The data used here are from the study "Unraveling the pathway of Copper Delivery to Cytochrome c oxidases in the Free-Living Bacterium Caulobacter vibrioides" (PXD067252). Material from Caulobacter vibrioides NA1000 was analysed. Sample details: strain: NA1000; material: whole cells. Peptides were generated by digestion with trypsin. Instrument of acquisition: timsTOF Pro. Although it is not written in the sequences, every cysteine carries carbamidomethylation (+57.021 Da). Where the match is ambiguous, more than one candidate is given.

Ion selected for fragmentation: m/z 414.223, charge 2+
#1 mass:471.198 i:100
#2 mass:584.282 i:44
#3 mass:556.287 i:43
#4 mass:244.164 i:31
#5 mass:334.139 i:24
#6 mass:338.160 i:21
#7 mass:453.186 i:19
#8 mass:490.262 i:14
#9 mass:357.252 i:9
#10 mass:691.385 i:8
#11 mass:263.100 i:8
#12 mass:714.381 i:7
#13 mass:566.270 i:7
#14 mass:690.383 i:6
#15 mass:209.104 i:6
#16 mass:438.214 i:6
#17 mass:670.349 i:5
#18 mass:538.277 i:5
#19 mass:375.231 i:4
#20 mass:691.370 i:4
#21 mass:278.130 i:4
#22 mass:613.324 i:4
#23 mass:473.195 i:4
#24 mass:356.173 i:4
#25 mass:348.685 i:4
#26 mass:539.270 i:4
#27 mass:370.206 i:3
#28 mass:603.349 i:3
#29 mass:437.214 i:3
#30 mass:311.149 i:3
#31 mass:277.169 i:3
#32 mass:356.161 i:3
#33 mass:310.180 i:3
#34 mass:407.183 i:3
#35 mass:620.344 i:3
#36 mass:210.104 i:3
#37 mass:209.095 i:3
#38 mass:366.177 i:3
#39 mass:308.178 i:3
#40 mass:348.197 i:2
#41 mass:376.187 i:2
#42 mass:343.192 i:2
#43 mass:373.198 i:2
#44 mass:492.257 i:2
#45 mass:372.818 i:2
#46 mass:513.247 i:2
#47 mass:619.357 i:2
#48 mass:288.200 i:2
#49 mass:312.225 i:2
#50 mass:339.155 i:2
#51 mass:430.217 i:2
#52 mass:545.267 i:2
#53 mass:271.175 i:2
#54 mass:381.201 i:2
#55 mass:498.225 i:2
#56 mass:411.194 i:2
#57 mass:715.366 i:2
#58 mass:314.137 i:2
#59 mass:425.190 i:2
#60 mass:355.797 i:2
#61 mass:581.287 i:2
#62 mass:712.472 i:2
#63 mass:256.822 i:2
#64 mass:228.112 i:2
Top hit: HAFDLPK (0.80) or another sequence or form (0.20)
Peak assignments: b4 471.198, b5 584.282, a5 556.287, y2 244.164, AFD internal 334.139, b3-H2O 338.160, b4-H2O 453.186, y3 357.252, b5-H2O 566.270, y6 690.383, b2 209.104, b3 356.173, y5++ 310.180, FDL internal 376.187, y5 619.357